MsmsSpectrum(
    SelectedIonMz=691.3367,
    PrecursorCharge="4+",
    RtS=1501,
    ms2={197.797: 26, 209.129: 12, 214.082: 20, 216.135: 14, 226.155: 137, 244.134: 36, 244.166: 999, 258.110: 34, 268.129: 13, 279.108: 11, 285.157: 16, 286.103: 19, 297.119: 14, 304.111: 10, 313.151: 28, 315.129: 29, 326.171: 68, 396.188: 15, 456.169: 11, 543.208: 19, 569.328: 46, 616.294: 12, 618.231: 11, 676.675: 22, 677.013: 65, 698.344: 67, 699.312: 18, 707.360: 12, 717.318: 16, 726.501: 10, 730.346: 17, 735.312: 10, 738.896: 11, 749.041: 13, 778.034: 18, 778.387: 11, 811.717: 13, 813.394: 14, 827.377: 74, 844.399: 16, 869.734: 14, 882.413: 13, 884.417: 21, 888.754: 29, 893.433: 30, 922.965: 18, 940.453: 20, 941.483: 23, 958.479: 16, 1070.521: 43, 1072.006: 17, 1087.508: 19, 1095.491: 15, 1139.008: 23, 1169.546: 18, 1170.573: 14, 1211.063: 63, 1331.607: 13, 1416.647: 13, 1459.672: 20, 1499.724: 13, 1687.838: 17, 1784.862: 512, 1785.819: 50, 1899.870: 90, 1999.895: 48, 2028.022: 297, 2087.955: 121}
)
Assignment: VGSSTSTDPSTSKDTQIEKDEPLDPK (prob. 0.90)
Theoretical neutral mass: 2761.3141 Da | Precursor error: +1.3 ppm | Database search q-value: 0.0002 | Taxon: Sordaria macrospora | Measured neutral mass: 2761.318 Da | Stretches of unproven order: V1-S3, S4-T7, P9-I17, D20-E21, P22-D24, P25-K26
Assigned peaks: 216.14 -> a3+ | 226.16 -> y2-H2O+ | 244.13 -> b3+ | 244.17 -> y2+ | 286.10 -> int. STD-H2O | 304.11 -> int. STD | 313.15 -> b4-H2O+ | 326.17 -> int. PLD | 569.33 -> y5+ | 616.29 -> int. PSTSKD | 676.68 -> y18+++ | 698.34 -> y12-NH3++ | 717.32 -> b8-H2O+ | 735.31 -> b8+ | 813.39 -> y7+ | 941.48 -> y8+ | 1070.52 -> y9+ | 1072.01 -> y19++ | 2028.02 -> y18+

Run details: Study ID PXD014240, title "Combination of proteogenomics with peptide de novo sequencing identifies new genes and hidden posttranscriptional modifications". The sample material stems from Sordaria macrospora. Sample details: strain: R19027 (wild type); genotype: wild type; genome: PRJNA391581; material: mycelium; time: 7 days; medium: BMM liquid medium; method: trypsin digestion, pH 8. Digest: trypsin.